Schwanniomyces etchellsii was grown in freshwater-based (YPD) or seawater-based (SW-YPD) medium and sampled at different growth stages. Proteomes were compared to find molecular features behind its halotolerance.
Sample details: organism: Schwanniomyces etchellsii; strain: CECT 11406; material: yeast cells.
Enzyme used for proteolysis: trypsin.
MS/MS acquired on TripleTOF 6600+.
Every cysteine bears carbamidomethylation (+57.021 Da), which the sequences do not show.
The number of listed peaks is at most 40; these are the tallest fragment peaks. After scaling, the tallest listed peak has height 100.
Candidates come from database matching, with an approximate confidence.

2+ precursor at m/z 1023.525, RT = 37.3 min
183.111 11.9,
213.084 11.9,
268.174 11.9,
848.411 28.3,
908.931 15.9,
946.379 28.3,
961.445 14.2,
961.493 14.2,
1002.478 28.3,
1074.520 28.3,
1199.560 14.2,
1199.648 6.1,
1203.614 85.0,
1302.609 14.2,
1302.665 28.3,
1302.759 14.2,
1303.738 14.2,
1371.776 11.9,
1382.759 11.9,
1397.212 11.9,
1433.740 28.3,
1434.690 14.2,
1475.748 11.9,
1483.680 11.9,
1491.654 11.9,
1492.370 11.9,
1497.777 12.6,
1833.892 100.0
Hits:
1) LVPDSTMVELINTELESR (confidence 90%)
PTMs: none
Molecular formula: C87H148N22O32S
Explained intensity: 49%
Neutral mass: 2045.035 Da
Order not shown by the fragments: L1-V2, P3-T6, E9-L10, N12-R18
Fragment annotation:
* 848.41 = y7
* 961.49 = y8
* 1203.61 = y10
* 1302.67 = y11
* 1433.74 = y12
* 1833.89 = y16
* 908.93 = y16-NH3++